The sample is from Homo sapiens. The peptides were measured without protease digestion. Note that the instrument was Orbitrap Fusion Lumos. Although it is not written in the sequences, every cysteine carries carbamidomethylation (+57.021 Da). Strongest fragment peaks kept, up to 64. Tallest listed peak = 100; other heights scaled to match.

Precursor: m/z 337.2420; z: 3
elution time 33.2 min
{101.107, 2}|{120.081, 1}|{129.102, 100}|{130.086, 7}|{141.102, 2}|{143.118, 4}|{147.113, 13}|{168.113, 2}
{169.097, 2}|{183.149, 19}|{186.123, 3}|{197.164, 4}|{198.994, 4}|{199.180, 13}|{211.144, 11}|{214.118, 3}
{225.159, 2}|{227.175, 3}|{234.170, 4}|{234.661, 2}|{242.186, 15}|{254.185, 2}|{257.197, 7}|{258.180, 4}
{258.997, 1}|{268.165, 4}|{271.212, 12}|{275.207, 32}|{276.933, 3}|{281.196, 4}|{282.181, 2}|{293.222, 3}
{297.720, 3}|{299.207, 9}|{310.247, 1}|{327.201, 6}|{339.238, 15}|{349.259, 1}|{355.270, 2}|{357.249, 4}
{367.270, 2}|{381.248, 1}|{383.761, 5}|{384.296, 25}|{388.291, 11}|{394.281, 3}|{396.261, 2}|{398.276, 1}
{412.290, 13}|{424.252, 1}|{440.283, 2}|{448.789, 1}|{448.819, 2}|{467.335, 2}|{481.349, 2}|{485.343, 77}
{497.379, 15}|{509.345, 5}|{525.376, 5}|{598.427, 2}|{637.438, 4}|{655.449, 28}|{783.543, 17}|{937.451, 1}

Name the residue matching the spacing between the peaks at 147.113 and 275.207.
The distance between the peaks is 128.094, which fits the residue mass of lysine (K), 128.095.

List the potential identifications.
ILKGIPIKK
Confidence: secure

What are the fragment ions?
m/z 101.107: imm(K)
m/z 129.102: y1-H2O
m/z 130.086: y1-NH3
m/z 147.113: y1
m/z 183.149: internal-IP-CO
m/z 186.123: internal-KG
m/z 199.180: a2
m/z 211.144: internal-IP
m/z 227.175: b2
m/z 234.661: y4-NH3²⁺
m/z 242.186: internal-LK
m/z 254.185: b5-H2O²⁺
m/z 257.197: y2-H2O
m/z 258.180: y2-NH3
m/z 268.165: internal-GIP
m/z 275.207: y2
m/z 299.207: internal-LKG
m/z 339.238: internal-PIK
m/z 355.270: b3
m/z 381.248: internal-GIPI
m/z 383.761: y7-NH3²⁺
m/z 384.296: a4
m/z 388.291: y3
m/z 394.281: b4-H2O
m/z 396.261: internal-KGIP
m/z 412.290: b4
m/z 448.819: y8²⁺
m/z 467.335: y4-H2O
m/z 485.343: y4
m/z 497.379: a5
m/z 525.376: b5
m/z 598.427: y5
m/z 655.449: y6
m/z 783.543: y7

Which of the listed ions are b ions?
b2, b3, b4 and b5.